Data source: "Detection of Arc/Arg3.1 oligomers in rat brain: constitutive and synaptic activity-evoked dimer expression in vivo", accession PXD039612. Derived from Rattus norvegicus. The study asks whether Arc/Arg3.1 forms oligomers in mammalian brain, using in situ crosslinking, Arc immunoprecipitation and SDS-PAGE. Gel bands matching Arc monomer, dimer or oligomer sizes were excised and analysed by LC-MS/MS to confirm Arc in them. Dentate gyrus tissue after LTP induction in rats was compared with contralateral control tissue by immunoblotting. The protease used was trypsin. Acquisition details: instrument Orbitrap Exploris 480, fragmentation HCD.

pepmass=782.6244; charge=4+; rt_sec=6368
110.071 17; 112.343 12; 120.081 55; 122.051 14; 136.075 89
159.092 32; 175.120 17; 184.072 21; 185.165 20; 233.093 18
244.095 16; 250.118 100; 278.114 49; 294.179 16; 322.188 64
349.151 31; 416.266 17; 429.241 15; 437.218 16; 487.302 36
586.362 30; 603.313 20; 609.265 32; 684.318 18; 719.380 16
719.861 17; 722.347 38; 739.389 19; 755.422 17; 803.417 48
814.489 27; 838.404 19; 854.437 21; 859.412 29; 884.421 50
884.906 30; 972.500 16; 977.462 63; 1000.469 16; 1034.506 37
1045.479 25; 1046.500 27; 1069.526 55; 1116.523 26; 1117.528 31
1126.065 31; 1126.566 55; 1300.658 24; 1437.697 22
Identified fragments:
ion	m/z
y1 +R	175.120
y2 +F	322.188
y3 +D	437.218
y5 +GD	609.265
y6 +L	722.347
y7 +H	859.412
y8 +W	1045.479
y9 +A	1116.523
y11 +AL	1300.658
y12 +H	1437.697
y15^2 +TND	884.421
y16^2 +W	977.462
y18^2 +AL	1069.526
y19^2 +L	1126.065
b2 +NY	278.114
b3 +A	349.151
y19-17^2	1117.528
a2	250.118
internal QD	244.095
imm(H)	110.071
imm(F)	120.081
imm(Y)	136.075
imm(W)	159.092
y19^2 13C	1126.566
Call: NYAGEQDVLALWTNDHALAWHLGDDFR
Confidence: 0.99
PTMs: none
Backbone bonds with an ion: 16 of 26
Order not shown by the fragments: N1-Y2, G4-V8, A10-L11, T13-D15, A17-L18, G23-D24